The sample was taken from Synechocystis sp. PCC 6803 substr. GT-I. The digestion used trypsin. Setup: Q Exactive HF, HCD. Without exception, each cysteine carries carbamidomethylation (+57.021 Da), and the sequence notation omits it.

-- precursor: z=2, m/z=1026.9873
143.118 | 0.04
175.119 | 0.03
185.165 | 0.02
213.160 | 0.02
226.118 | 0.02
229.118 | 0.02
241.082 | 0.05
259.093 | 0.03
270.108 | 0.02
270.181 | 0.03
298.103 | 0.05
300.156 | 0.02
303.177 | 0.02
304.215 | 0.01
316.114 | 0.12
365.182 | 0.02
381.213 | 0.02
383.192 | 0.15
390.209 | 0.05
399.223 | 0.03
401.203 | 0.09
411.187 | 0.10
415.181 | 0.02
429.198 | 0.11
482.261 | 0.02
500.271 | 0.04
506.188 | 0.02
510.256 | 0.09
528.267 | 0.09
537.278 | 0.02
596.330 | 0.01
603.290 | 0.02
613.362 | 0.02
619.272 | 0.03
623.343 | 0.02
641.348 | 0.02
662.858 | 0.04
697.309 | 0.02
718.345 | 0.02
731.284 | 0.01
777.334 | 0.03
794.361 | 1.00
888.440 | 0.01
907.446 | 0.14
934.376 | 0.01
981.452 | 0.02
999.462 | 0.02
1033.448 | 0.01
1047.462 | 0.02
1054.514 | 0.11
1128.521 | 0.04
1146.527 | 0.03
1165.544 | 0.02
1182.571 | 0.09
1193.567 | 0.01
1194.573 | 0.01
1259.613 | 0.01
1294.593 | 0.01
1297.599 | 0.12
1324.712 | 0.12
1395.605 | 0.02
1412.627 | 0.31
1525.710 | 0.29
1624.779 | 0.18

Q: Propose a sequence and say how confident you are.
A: EEGIVIDDQFIPCFSQR - 99%

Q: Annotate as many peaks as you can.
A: 794.361 = y(6); 1412.627 = y(11); 1525.710 = y(12); 1624.779 = y(13); 907.446 = y(7); 316.114 = b(3); 1297.599 = y(10); 1054.514 = y(8); 429.198 = b(4); 411.187 = b(4)-H2O; 1182.571 = y(9); 528.267 = b(5); 401.203 = a(4); 510.256 = b(5)-H2O; 241.082 = b(2)-H2O; 390.209 = y(3); 298.103 = b(3)-H2O; 1128.521 = b(10)-H2O; 500.271 = a(5); 1146.527 = b(10); 777.334 = y(6)-NH3; 270.181 = internal-GIV; 259.093 = b(2); 175.119 = y(1); 399.223 = internal-EGIV; 697.309 = y(5); 1165.544 = y(9)-NH3; 506.188 = internal-DDQF; 303.177 = y(2); 537.278 = y(4); 623.343 = b(6)-H2O; 300.156 = internal-EGI; 641.348 = b(6); 213.160 = internal-IV; 999.462 = b(9); 229.118 = internal-ID; 185.165 = internal-IV-CO; 981.452 = b(9)-H2O; 1395.605 = y(11)-NH3; 1259.613 = b(11)

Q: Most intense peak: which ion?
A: Peak at m/z 794.361, assigned y(6): the last 6 residues (PCFSQR), charge 1+.